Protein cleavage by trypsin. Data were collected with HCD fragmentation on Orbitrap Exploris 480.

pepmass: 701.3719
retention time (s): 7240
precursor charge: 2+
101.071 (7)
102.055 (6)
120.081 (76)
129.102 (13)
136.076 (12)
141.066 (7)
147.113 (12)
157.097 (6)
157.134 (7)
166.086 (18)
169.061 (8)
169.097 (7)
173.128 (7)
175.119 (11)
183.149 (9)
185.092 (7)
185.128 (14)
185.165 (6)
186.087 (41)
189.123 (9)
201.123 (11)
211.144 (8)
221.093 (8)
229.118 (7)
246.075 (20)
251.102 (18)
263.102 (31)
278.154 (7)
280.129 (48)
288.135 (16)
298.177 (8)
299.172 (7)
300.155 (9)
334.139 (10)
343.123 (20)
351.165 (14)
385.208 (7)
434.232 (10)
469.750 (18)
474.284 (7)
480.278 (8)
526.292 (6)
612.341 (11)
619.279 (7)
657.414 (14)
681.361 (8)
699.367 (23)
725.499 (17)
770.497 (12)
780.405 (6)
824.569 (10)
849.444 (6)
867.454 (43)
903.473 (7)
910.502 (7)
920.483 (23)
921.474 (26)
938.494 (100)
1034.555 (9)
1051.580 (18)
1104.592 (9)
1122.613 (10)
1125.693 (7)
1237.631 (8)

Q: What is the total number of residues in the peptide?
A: Its length is 14 residues.

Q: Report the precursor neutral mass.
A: 1400.729 Da; that is (m/z − 1.00728) times 2.

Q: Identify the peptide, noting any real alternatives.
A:
1. SPLSLNSPAAIANF: 0.99

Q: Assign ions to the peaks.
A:
120.081 → imm(F)
157.097 → a2
157.134 → internal AI-CO
166.086 → y1
169.097 → internal PA
173.128 → internal LS-CO
183.149 → internal PL-CO
185.092 → b2
185.128 → internal AI
186.087 → internal AN
201.123 → internal LS
211.144 → internal PL
263.102 → y2-NH3
280.129 → y2
298.177 → b3
299.172 → internal IAN
334.139 → y3-NH3
351.165 → y3
385.208 → b4
480.278 → b5-H2O
612.341 → b6
681.361 → b7-H2O
699.367 → b7
849.444 → b9-H2O
867.454 → b9
910.502 → a10
920.483 → b10-H2O
921.474 → b10-NH3
938.494 → b10
1034.555 → b11-NH3
1051.580 → b11
1104.592 → b12-H2O
1122.613 → b12

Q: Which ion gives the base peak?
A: Ion b10 is the peak at m/z 938.494: the first 10 residues (SPLSLNSPAA), charge 1+.